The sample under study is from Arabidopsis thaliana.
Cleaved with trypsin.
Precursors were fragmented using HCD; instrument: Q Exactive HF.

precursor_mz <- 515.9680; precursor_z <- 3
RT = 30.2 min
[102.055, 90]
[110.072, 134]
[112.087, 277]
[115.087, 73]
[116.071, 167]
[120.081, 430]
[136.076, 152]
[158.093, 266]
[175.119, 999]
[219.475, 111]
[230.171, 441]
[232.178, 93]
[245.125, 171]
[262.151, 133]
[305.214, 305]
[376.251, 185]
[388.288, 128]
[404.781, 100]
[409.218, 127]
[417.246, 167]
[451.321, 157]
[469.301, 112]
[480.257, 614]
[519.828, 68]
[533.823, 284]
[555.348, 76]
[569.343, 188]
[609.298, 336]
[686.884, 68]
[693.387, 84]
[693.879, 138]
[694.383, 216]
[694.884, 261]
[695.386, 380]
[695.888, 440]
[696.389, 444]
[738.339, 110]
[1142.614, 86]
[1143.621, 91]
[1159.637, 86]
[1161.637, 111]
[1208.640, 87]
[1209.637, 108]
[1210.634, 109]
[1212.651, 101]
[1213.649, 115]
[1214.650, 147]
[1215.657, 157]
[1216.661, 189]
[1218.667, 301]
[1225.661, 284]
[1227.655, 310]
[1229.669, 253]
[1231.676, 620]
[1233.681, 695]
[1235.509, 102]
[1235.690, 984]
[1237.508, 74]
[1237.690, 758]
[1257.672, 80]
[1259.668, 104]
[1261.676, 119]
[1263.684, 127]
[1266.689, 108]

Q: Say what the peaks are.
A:
| m/z | ion |
|---|---|
| 102.055 | imm. E |
| 112.087 | imm. R-NH3 |
| 120.081 | imm. F |
| 158.093 | y1-NH3 |
| 175.119 | y1 |
| 245.125 | y2-NH3 |
| 262.151 | y2 |
| 305.214 | cleaved tag |
| 376.251 | b1 |
| 404.781 | b2 2+ |
| 409.218 | y3 |
| 469.301 | b3 2+ |
| 480.257 | y4 |
| 533.823 | b4 2+ |
| 569.343 | b5 2+ |
| 609.298 | y5 |
| 738.339 | y6 |

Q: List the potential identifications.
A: (tmtpro)-AK(tmtpro)EEAFSR (99%)

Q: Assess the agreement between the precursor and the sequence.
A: Calc. m/z 515.9675, error +0.9 ppm.

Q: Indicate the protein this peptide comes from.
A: 65-kDa microtubule-associated protein 1 (MAP65-1, Q9FLP0), residues 370 to 377; number of other genes with the same peptide: 5.

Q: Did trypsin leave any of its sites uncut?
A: Yes: after K2 (1 in all).

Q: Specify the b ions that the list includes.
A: b1, b2, b3, b4 and b5.